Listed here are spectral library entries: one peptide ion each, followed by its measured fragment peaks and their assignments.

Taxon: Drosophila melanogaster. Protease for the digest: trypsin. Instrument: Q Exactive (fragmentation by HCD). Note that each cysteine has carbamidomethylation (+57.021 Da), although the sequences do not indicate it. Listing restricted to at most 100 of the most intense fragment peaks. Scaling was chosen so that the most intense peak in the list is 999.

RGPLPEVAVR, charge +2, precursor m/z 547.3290
101.0715 -> I=97
102.0558 -> I=128 (imm(E))
110.0718 -> I=166
112.0876 -> I=179 (imm(R-NH3))
113.0712 -> I=411
115.0871 -> I=72
116.0710 -> I=114
118.6915 -> I=43
120.0811 -> I=742
120.0903 -> I=60
127.0871 -> I=80
129.0659 -> I=64
129.1025 -> I=657
130.0656 -> I=77
130.0869 -> I=190
132.0816 -> I=78
133.0440 -> I=48
133.0612 -> I=74
136.0758 -> I=488
140.0828 -> I=66
141.0666 -> I=54
141.1023 -> I=58
143.1182 -> I=95
147.1128 -> I=256
154.0974 -> I=47
155.0821 -> I=107
157.1088 -> I=146 (y1-H2O)
157.1337 -> I=80
158.0922 -> I=183 (y1-NH3)
159.0772 -> I=48
159.0923 -> I=530
159.1131 -> I=100
161.0747 -> I=112
169.1087 -> I=123
171.1128 -> I=113
173.1288 -> I=128
175.0724 -> I=98
175.1192 -> I=999 (y1)
181.0973 -> I=67
183.1132 -> I=86
183.1499 -> I=86
185.1287 -> I=77
187.1443 -> I=46
191.1179 -> I=70
197.1038 -> I=136 (b2-NH3)
197.1281 -> I=69
199.1086 -> I=79
201.0895 -> I=46
201.1246 -> I=106
204.1354 -> I=59
217.0817 -> I=67
226.1191 -> I=86
227.1024 -> I=91
228.6543 -> I=76
233.1657 -> I=121
237.1260 -> I=42
242.1524 -> I=43
242.1860 -> I=48
245.0768 -> I=55
252.1351 -> I=57
257.1607 -> I=90 (y2-NH3)
261.1605 -> I=241 (b5^2+)
271.1770 -> I=135
274.1871 -> I=95 (y2)
275.2078 -> I=50
303.7499 -> I=48
325.6854 -> I=48 (b6^2+)
326.1731 -> I=59 (internal PEV)
332.1053 -> I=86
333.1863 -> I=52
379.2478 -> I=87
397.2093 -> I=73 (internal PEVA)
424.2668 -> I=148 (b4)
444.2948 -> I=162 (y4)
487.2641 -> I=52
494.2397 -> I=70
512.2441 -> I=94
520.2966 -> I=81
529.2797 -> I=57
531.3312 -> I=53
538.8176 -> I=281 (parent-NH3^2+)
633.3344 -> I=91 (b6-NH3)
650.3643 -> I=334 (b6)
670.3894 -> I=240 (y6)
704.4072 -> I=49
719.3913 -> I=115
748.4569 -> I=46
749.4313 -> I=85 (b7)
792.4720 -> I=118 (a8)
793.4647 -> I=63
803.4324 -> I=47
804.4438 -> I=57
820.4692 -> I=160 (b8)
874.5076 -> I=56
880.5250 -> I=154 (y8)
891.5408 -> I=173
906.4840 -> I=49
937.5485 -> I=161 (y9)
938.5389 -> I=56
1034.5955 -> I=50
Estimated probability: 0.99